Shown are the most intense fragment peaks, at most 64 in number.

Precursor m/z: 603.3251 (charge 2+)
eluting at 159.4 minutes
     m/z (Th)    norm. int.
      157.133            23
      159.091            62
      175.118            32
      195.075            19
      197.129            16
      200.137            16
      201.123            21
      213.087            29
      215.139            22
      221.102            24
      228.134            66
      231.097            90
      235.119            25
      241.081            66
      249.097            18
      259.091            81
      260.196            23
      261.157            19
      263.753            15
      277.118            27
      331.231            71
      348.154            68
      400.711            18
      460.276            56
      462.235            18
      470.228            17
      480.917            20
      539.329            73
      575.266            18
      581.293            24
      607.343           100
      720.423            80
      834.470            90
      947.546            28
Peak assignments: 260.196 is y2 +IK; 331.231 is y3 +A; 460.276 is y4 +E; 607.343 is y5 +F; 720.423 is y6 +L; 834.470 is y7 +N; 947.546 is y8 +L; 259.091 is b2 +EE; 241.081 is b2-H2O; 581.293 is b5-H2O; 231.097 is a2; 200.137 is LN-CO internal; 228.134 is LN internal; 261.157 is LF internal; 277.118 is FE internal; 348.154 is FEA internal
Sequence: EELNLFEAIK (99%)
Modifications: none
Formula: C55H88N12O18
Precursor mass error: +1.4 ppm
Bonds covered: 7 of 9
Protein's organism: Pseudomonas aeruginosa
Neutral mass: 1204.636 Da

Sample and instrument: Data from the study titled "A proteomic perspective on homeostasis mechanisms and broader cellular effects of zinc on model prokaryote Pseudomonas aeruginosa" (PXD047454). Species of origin: Pseudomonas aeruginosa PAO1. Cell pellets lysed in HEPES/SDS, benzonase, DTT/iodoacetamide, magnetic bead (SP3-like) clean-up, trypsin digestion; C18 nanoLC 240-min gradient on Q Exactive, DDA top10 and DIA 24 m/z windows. Sample details: material: cells; medium: M9 minimal medium; time: 16 h (mid-log phase). Enzyme: trypsin. Mass spectrometer used: Q Exactive.